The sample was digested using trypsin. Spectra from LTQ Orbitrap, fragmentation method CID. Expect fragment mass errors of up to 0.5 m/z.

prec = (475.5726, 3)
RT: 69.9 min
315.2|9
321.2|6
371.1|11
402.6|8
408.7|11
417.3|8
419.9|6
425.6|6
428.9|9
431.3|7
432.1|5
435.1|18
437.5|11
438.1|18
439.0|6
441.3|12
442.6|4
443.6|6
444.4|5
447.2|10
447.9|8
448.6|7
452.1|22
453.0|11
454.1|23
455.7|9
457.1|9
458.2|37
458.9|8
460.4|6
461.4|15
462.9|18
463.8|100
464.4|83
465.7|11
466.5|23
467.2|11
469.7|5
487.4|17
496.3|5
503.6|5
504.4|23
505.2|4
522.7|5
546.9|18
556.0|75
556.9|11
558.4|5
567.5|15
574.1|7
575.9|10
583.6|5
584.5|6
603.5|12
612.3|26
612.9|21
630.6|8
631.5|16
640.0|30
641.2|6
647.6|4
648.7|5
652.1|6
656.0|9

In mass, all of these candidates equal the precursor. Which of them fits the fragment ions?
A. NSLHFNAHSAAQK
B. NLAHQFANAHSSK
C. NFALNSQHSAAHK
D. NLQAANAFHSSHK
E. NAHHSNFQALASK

Answer: A

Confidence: 0.99
Fragment ions: b3 (315.2), y4 (417.3), b8++ (461.4), y9++ (487.4), y5 (504.4), y5 M+1 (505.2), y10++ (556.0), b11++ (575.9), y11++ (612.3), b12++ (640.0), y12++ (656.0)